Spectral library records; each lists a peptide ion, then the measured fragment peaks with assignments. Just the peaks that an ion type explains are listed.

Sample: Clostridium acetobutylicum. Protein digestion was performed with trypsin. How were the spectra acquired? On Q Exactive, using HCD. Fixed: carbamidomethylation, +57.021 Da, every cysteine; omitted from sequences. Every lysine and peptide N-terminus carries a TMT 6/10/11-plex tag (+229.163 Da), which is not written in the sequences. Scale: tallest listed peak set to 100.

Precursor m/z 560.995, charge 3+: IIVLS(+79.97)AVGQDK
186.085 = 7 int GQ
230.168 = 36 cleaved tag
301.176 = 11 y3-H2O++
330.178 = 9 y4-NH3++
343.250 = 11 b1+
376.271 = 100 y1+
456.333 = 18 b2+
491.298 = 47 y2+
555.401 = 36 b3+
602.328 = 8 y3-NH3+
619.354 = 13 y3+
659.348 = 12 y4-NH3+
668.483 = 9 b4+
676.375 = 61 y4+
737.504 = 18 b5-H3PO4+
775.440 = 4 y5+
808.540 = 40 b6-H3PO4+
907.607 = 7 b7-H3PO4+
Certainty: high, 99%

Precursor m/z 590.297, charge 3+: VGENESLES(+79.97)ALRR
102.055 = 5 imm E
175.118 = 8 y1+
230.169 = 11 cleaved tag
258.173 = 4 y4++
292.684 = 5 y5-H3PO4++
329.237 = 2 b1+
386.259 = 2 b2+
457.263 = 6 y8-H3PO4++
515.301 = 6 b3+
557.637 = 100 prec-H3PO4+++
578.805 = 2 y10-H3PO4++
584.359 = 2 y5-H3PO4+
629.343 = 6 b4+
671.837 = 3 y12-H3PO4++
713.403 = 3 y6-H3PO4+
730.391 = 2 a5+
748.894 = 4 b12-H3PO4++
758.387 = 11 b5+
827.407 = 3 b6-H2O+
845.417 = 4 b6+
Certainty: high, 99%